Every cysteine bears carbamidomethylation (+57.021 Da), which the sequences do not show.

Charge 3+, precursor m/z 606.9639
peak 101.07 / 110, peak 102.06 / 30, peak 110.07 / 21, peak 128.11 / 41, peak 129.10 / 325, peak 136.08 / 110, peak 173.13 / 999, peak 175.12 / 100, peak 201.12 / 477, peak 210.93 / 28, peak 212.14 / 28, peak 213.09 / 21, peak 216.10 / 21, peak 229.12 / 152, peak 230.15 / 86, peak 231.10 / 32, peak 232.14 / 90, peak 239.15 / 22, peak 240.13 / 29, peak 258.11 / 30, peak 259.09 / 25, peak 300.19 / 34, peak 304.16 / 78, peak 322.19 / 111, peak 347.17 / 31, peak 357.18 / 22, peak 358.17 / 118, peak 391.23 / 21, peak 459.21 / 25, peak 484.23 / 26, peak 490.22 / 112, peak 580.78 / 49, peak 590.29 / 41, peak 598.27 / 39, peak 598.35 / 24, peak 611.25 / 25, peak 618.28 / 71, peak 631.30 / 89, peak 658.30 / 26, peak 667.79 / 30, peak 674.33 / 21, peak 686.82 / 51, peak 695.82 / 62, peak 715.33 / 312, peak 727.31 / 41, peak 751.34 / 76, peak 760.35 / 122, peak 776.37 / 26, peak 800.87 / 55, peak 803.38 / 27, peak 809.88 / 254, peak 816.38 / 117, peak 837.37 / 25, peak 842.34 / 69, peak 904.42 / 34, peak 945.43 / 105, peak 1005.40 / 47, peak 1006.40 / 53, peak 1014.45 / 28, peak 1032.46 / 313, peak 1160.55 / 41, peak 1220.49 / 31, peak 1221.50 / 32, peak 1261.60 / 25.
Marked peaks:
175.12: y1 +R
304.16: y2 +E
490.22: y4 +GE
618.28: y5 +Q
715.33: y6 +P
358.17: y6^2+
816.38: y7 +T
945.43: y8 +E
1032.46: y9 +S
1160.55: y10 +K
580.78: y10^2+
1261.60: y11 +T
631.30: y11^2+
695.82: y12^2+ +E
760.35: y13^2+ +E
809.88: y14^2+ +V
201.12: b2 +TV
300.19: b3 +V
1014.45: y9-H2O
686.82: y12-H2O^2+
751.34: y13-H2O^2+
800.87: y14-H2O^2+
173.13: a2
212.14: internal TK-H2O
213.09: internal ET-H2O
229.12: internal VE
230.15: internal TK
231.10: internal ET
259.09: internal EE
459.21: internal VEET
101.07: imm(Q)
102.06: imm(E)
Peptide: TVVEETKSETPQGEER
Est. probability: 99%
Other contenders: -
Modified residues: none
Elemental formula: C74H123N21O32
Theoretical neutral mass: 1817.8643 Da
Precursor error: +3.1 ppm
Matched intensity: 73%
Bond coverage: 13 of 15
Order not fixed by the main ion series: T1-V2, G13-E14

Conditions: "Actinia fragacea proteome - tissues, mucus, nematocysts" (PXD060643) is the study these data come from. Organism of origin: Actinia fragacea. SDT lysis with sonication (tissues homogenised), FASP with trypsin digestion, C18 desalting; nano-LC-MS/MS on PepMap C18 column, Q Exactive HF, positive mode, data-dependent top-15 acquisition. Sample details: extract: SDT buffer protein extract, trypsin digest. Protease for the digest: trypsin. Measured on Q Exactive HF.